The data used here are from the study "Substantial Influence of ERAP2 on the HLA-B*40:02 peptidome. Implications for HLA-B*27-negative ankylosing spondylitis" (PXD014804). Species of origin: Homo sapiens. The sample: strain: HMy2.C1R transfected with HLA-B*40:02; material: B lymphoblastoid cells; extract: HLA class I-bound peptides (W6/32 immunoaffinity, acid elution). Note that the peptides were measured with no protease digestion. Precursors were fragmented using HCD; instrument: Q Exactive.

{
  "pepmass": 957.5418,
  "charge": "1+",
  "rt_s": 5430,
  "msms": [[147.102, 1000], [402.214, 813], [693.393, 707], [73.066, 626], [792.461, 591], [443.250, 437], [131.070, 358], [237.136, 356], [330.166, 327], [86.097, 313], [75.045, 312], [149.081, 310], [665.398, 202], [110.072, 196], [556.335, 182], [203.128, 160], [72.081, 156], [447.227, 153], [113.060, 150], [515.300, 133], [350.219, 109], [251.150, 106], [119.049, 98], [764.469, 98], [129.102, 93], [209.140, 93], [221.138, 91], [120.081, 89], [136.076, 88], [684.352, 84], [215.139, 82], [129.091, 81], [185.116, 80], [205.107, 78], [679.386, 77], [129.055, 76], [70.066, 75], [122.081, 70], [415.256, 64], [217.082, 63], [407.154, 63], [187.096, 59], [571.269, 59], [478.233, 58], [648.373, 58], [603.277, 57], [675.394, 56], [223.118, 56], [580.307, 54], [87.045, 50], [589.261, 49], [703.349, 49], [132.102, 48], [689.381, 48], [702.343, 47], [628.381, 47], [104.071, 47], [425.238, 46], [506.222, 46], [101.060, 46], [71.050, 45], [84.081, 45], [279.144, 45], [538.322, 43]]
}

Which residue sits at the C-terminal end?
Phenylalanine, symbol F.

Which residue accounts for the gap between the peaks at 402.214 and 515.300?
The distance between the peaks is 113.086, which fits the residue mass of leucine or isoleucine (L/I), 113.084.

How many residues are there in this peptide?
Number of residues: 8.

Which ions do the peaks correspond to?
402.214 = y3 +HVF, 515.300 = y4 +I, 628.381 = y5 +L, 217.082 = b2 +SE, 330.166 = b3 +L, 443.250 = b4 +L, 556.335 = b5 +I, 693.393 = b6 +H, 792.461 = b7 +V, 425.238 = b4-H2O, 538.322 = b5-H2O, 415.256 = a4, 665.398 = a6, 764.469 = a7, 209.140 = HV-CO internal, 237.136 = HV internal, 251.150 = IH internal, 350.219 = IHV internal, 72.081 = immonium V, 86.097 = immonium L/I, 110.072 = immonium H, 120.081 = immonium F

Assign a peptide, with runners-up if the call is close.
SELLIHVF
Reliability: 98%

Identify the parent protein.
Protein kinase C iota type (PRKCI, P41743), residues 99 to 106.